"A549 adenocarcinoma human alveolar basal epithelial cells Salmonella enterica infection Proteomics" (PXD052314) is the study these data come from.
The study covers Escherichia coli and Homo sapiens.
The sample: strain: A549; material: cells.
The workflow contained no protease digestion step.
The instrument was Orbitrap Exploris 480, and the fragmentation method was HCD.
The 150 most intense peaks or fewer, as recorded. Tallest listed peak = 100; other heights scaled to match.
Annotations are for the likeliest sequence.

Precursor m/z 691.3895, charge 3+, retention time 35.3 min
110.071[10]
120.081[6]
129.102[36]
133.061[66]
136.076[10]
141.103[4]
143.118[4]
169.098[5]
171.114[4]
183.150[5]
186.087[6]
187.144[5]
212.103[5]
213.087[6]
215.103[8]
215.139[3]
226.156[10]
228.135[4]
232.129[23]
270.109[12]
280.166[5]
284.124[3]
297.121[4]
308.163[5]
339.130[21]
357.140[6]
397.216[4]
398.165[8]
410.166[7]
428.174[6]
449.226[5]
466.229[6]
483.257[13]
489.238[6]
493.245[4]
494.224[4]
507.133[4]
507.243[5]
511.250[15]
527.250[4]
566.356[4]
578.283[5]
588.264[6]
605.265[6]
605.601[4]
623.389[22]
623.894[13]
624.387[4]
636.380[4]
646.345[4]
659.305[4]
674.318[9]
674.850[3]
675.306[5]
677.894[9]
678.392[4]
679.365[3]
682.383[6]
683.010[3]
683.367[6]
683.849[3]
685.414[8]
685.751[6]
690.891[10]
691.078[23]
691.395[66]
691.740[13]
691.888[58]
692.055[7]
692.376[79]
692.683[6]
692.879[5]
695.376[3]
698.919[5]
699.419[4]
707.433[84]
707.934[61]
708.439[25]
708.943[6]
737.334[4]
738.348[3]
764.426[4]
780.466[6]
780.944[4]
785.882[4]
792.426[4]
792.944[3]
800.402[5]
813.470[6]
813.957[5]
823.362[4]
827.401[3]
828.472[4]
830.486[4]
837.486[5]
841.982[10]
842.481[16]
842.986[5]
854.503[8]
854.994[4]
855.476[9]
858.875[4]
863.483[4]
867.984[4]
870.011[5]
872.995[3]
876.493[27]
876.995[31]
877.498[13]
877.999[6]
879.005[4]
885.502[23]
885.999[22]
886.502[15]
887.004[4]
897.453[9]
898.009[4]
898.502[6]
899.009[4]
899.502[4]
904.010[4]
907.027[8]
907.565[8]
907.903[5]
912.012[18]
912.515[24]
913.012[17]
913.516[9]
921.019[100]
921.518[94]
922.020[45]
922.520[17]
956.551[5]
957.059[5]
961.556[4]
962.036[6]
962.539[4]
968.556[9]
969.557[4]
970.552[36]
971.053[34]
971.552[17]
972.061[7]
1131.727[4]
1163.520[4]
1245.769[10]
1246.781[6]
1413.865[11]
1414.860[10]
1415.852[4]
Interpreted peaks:
y1: 133.061
internal-PA-CO: 141.103
internal-AV-CO: 143.118
internal-PA: 169.098
internal-AV: 171.114
internal-NP: 212.103
internal-PD: 213.087
y2-NH3: 215.103
b2: 226.156
internal-LN: 228.135
y2: 232.129
internal-PDG: 270.109
internal-APD: 284.124
internal-PDGS: 357.140
internal-PDGSAV: 527.250
b11 2+: 623.389
b11 2+ isotope: 623.894
y7: 659.305
b13-NH3 2+: 698.919
b13-NH3 2+ isotope: 699.419
b13 2+: 707.433
b13 2+ isotope: 707.934
b13 2+ 2nd isotope: 708.439
b13 2+ 3rd isotope: 708.943
b15 2+: 813.470
b16 2+: 841.982
b16 2+ isotope: 842.481
b16 2+ 2nd isotope: 842.986
b17-H2O 2+: 876.493
b17-H2O 2+ isotope: 876.995
b17-H2O 2+ 2nd isotope: 877.498
b17-H2O 2+ 3rd isotope: 877.999
b17 2+: 885.502
b17 2+ isotope: 885.999
b17 2+ 2nd isotope: 886.502
b17 2+ 3rd isotope: 887.004
b18-H2O 2+: 912.012
b18-H2O 2+ isotope: 912.515
b18-H2O 2+ 2nd isotope: 913.012
b18-H2O 2+ 3rd isotope: 913.516
b18 2+: 921.019
b18 2+ isotope: 921.518
b18 2+ 2nd isotope: 922.020
b18 2+ 3rd isotope: 922.520
b19-H2O 2+: 961.556
b19-NH3 2+: 962.036
b19-NH3 2+ isotope: 962.539
b19 2+: 970.552
b19 2+ isotope: 971.053
b19 2+ 2nd isotope: 971.552
b19 2+ 3rd isotope: 972.061
b10: 1131.727
b11: 1245.769
b11 isotope: 1246.781
b13: 1413.865
b13 isotope: 1414.860
b13 2nd isotope: 1415.852
Plausible peptides:
* PKKKPTPIQLNPAPDGSAVN	0.90
Theoretical neutral mass: 2071.1426 Da
Precursor error: +2.0 ppm
Bonds covered: 9 of 19
Species: Homo sapiens
Stretches of unproven order: P1-K2, K3-L10, P12-A13, P14-D15